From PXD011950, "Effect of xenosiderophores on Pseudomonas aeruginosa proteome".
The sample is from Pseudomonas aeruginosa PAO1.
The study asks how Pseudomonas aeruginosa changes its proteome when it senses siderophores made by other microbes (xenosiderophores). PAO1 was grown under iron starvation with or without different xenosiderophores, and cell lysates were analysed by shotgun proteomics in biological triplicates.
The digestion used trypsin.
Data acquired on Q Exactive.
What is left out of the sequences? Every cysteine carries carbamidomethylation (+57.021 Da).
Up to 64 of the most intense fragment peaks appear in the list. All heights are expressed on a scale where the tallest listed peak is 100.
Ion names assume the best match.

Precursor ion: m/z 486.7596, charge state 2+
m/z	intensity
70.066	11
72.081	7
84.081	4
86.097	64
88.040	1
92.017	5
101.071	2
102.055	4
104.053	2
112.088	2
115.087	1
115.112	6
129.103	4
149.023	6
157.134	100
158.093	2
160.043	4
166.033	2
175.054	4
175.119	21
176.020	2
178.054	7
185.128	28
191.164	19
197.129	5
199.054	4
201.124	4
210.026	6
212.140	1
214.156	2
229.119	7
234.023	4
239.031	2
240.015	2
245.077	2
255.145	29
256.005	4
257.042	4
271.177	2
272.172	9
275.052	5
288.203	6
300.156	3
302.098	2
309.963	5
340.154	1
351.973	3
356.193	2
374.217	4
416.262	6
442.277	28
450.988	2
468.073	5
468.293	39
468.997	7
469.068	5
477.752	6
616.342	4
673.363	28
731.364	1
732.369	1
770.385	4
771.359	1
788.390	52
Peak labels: 86.097 Imm-L/I; 88.040 Imm-D; 101.071 Imm-Q; 102.055 Imm-E; 112.088 Imm-R-NH3; 157.134 a2; 158.093 y1-NH3; 175.119 y1; 185.128 b2; 201.124 LD-CO internal; 229.119 LD internal; 271.177 y2-NH3; 288.203 y2; 300.156 b3; 302.098 DGE internal; 416.262 y3; 477.752 p-H2O^2; 616.342 y5; 673.363 y6; 770.385 y7-H2O; 771.359 y7-NH3; 788.390 y7
Best hit: ALDGEAQLR
Match confidence: confident
Modifications: none
Molecular formula: C40H69N13O15
Theoretical neutral mass: 971.5036 Da
Mass error: +1.1 ppm
Share of listed intensity explained: 57%
Source protein: AMB antimetabolite synthetase AmbE (ambE, Q9I1H3)
Organism: Pseudomonas aeruginosa
Neutral mass: 971.505 Da
Order taken from the database: A1-L2, E5-A6